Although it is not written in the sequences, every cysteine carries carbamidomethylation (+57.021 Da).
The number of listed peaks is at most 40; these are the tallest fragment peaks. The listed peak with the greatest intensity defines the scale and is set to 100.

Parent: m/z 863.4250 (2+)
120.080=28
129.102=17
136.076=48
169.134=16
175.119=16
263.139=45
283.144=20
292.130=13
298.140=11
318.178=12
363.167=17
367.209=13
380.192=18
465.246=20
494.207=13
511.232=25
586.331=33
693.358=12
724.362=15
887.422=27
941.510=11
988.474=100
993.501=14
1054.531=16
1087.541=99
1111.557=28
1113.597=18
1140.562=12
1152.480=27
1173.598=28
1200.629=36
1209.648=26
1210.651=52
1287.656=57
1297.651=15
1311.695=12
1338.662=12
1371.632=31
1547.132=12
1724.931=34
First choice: FYQSLVTYEVAYSR
P(correct): 0.99
Precursor error: -3.2 ppm; Share of listed intensity explained: 43%; Bonds covered: 7 of 13; Source protein: Protein HflC (hflC, A0AAE6M656); Order taken from the database: F1-Q3, E9-S13
Fragment assignments:
y1 +R	175.12
y6	724.36
y7 +Y	887.42
y8 +T	988.47
y9 +V	1087.54
y10 +L	1200.63
y11 +S	1287.66
a2	283.14
int YQ	292.13
imm. F	120.08
imm. Y	136.08

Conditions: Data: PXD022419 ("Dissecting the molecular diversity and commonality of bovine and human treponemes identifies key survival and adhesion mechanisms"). Sample details: organism: Treponema phagedenis; material: cell pellet. Digestion enzyme: trypsin. The peptides were measured on Q Exactive.